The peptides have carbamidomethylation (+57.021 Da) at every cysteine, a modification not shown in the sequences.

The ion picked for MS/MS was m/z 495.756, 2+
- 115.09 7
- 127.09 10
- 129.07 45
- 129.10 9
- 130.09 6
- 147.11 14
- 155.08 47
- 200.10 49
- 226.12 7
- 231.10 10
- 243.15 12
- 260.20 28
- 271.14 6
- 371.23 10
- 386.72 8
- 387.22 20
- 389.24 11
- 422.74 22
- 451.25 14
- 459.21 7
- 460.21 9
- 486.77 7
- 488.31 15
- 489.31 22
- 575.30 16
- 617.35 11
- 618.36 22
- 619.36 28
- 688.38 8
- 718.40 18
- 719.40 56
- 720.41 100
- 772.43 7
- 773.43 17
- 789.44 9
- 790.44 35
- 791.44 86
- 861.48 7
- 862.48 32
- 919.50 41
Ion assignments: y5 at 575.30, y6 +I at 688.38
Matches:
* SSQIATMPR (confidence 90%)
Modifications: none
Chemical formula: C40H71N13O14S
Bond coverage: 2 of 8
Protein match: ESX-5 secretion system ATPase EccB5 (eccB5, P9WNQ9)
Residues: 128-136
Organism: Mycobacterium tuberculosis
Looks chimeric with: AGAATEVELK [z=2] - b2 at 129.07, y1 at 147.11, b3 at 200.10, y2 at 260.20, b4 at 271.14, y3 at 389.24, y4 at 488.31, y5 at 617.35, y6 at 718.40, y7 at 789.44

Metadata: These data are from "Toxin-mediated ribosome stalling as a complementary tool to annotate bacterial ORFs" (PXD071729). The sample analysed here came from Mycobacterium tuberculosis H37Rv. For digestion, trypsin was used. Instrument of acquisition: Orbitrap Eclipse.